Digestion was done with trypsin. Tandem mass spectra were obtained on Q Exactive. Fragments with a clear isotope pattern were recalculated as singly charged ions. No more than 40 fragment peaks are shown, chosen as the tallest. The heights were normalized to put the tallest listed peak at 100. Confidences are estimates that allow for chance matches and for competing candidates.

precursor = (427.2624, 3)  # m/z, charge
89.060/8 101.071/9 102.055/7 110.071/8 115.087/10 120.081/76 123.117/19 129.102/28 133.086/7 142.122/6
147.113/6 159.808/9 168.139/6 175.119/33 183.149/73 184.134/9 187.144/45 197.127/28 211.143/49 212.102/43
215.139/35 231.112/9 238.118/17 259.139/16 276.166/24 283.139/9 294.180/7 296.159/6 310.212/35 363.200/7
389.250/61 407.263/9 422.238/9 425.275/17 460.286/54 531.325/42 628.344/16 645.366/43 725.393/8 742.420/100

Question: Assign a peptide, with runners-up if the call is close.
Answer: ITIPLPNAALTR (confidence 0.99)

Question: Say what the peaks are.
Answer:
742.420	y7
183.149	internal IP-CO
389.250	y3
460.286	y4
211.143	internal IP
187.144	a2
212.102	internal PN
645.366	y6
531.325	y5
310.212	b3-H2O
215.139	b2
175.119	y1
197.127	b2-H2O
276.166	y2
425.275	b4
259.139	y2-NH3
628.344	y6-NH3
407.263	b4-H2O
283.139	internal PNA
422.238	internal PLPN
725.393	y7-NH3
363.200	y7-NH3(2+)

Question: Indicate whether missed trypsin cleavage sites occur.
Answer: The peptide contains none.

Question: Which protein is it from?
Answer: Reelin (RELN, P78509), residues 635 to 646.